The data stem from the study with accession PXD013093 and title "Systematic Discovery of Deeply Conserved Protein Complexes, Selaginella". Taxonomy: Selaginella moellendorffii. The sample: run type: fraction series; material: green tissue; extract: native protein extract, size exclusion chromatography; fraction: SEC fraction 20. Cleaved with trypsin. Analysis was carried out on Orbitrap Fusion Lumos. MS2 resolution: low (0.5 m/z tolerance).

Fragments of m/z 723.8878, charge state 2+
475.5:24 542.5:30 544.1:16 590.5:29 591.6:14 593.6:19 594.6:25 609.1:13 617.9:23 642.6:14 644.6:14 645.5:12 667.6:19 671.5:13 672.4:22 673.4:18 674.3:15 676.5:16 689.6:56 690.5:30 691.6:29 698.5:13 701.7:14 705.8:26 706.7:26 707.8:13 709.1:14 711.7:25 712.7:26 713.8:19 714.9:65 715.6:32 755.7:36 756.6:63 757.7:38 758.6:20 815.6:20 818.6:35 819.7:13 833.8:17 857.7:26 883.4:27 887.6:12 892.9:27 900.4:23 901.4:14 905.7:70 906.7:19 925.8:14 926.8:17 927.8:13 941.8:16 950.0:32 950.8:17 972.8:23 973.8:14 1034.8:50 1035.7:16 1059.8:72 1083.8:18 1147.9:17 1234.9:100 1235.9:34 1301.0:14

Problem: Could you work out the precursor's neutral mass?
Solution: Computed: 1445.761 Da. Method: (m/z − 1.00728) × 2.

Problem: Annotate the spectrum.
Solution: {"y_4": 475.5, "y_5": 590.5, "y_6": 689.6, "y_7": 818.6, "y_8": 905.7, "y_9": 1034.8, "y_10": 1147.9, "y_11": 1234.9, "y_12++": 667.6, "b_5": 542.5, "b_8": 857.7, "b_9": 972.8, "b_10": 1059.8, "b_12": 1301.0, "y_8-H2O": 887.6, "precursor-H2O++": 714.9, "y_5 iso1": 591.6, "y_6 iso1": 690.5, "y_7 iso1": 819.7, "y_8 iso1": 906.7, "b_9 iso1": 973.8, "y_9 iso1": 1035.7, "y_11 iso1": 1235.9}

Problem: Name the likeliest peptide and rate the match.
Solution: IVSLESEVDSLQK (prob. 0.99)

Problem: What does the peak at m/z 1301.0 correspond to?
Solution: Identity of m/z 1301.0: b_12 - the first 12 residues (IVSLESEVDSLQ), charge 1+.

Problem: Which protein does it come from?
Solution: Uncharacterized protein (SELMODRAFT_448649, D8T8X4), residues 77 to 89 (other genes whose proteins hold it: 1).

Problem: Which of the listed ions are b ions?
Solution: b5, b8, b9, b10 and b12.

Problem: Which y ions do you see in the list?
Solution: y4, y5, y6, y7, y8, y9, y10, y11 and y12.